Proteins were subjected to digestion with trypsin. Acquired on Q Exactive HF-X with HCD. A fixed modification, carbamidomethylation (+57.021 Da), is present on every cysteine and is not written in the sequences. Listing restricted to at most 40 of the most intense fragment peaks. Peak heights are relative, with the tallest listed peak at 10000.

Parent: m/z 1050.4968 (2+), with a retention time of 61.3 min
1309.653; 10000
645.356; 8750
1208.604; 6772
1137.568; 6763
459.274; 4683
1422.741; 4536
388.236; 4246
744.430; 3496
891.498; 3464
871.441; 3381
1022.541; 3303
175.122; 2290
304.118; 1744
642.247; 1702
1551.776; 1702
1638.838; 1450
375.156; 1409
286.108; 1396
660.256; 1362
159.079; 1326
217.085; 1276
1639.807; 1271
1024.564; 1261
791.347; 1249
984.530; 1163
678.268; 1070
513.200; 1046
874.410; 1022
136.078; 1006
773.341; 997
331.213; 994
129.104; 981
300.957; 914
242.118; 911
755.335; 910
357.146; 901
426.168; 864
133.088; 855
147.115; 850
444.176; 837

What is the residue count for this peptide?
Peptide length = 20 residues.

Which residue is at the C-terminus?
Arginine [R].

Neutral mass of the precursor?
First m/z − 1.00728, then × 2: 2098.979 Da.

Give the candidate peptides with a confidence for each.
ASTDSSELTADMFVWAGGVR
Probability: 0.90

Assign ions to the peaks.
{"b2": 159.079, "y1": 175.122, "TD internal": 217.085, "b3-H2O": 242.118, "STD-H2O internal": 286.108, "STD internal": 304.118, "y3": 331.213, "b4-H2O": 357.146, "b4": 375.156, "y4": 388.236, "b5-H2O": 444.176, "y5": 459.274, "y6": 645.356, "b7-H2O": 660.256, "b7": 678.268, "y7": 744.430, "b8-H2O": 773.341, "b8": 791.347, "y8": 891.498, "y9": 1022.541, "y10": 1137.568, "y11": 1208.604, "y12": 1309.653, "y13": 1422.741, "y14": 1551.776}

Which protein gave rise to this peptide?
NAD(P)/FAD-dependent oxidoreductase (CNY62_03435, A0A1D2KPG2, Brochothrix thermosphacta), residues 239 to 258 (not unique: other genes encoding it, 1).